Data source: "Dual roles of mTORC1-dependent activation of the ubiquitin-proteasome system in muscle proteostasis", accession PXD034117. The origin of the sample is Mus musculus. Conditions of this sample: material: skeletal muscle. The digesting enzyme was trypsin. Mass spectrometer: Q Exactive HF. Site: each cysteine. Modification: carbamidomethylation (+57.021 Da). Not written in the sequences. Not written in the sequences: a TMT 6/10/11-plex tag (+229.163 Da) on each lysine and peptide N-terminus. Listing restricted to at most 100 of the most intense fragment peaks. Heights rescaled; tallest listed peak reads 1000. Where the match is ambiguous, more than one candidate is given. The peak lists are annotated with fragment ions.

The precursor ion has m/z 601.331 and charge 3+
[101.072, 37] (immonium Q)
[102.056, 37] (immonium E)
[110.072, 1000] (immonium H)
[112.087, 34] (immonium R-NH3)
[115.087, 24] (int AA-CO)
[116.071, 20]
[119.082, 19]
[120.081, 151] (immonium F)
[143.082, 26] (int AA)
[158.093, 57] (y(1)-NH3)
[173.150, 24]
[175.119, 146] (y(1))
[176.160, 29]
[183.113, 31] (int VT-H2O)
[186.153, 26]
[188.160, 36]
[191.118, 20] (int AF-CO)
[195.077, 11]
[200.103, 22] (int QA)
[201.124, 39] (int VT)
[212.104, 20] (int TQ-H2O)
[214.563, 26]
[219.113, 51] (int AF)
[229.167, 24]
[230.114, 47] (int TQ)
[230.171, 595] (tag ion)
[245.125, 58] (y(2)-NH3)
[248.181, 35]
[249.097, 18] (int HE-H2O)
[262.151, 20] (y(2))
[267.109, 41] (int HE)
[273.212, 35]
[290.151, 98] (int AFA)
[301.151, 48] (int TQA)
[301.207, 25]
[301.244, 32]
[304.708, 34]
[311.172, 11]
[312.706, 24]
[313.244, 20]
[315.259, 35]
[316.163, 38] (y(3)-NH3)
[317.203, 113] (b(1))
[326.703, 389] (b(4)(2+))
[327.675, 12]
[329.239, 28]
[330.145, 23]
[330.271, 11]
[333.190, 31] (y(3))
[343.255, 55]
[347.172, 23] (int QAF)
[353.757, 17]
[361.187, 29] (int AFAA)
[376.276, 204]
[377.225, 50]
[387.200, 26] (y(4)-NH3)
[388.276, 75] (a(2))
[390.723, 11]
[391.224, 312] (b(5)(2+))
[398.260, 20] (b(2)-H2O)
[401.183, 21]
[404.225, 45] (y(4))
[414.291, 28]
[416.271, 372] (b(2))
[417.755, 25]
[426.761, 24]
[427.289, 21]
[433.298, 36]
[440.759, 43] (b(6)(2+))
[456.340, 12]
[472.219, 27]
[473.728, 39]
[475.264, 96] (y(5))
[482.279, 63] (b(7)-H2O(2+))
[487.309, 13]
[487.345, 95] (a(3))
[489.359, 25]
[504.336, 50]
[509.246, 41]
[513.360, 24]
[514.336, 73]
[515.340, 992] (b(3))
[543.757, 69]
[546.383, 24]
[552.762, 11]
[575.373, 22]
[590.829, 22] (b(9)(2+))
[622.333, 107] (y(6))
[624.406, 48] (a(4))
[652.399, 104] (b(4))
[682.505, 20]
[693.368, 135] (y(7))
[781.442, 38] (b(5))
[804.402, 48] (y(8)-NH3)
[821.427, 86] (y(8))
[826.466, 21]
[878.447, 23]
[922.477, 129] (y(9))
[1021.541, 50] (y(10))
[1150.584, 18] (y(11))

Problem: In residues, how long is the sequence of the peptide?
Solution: The peptide has 15 residues.

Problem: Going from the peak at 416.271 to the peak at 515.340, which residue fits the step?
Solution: The gap equals 99.069 and corresponds to valine (V), which has a residue mass of 99.068.

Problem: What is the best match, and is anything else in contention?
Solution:
  SVVHEVTQAFAAASR (99%)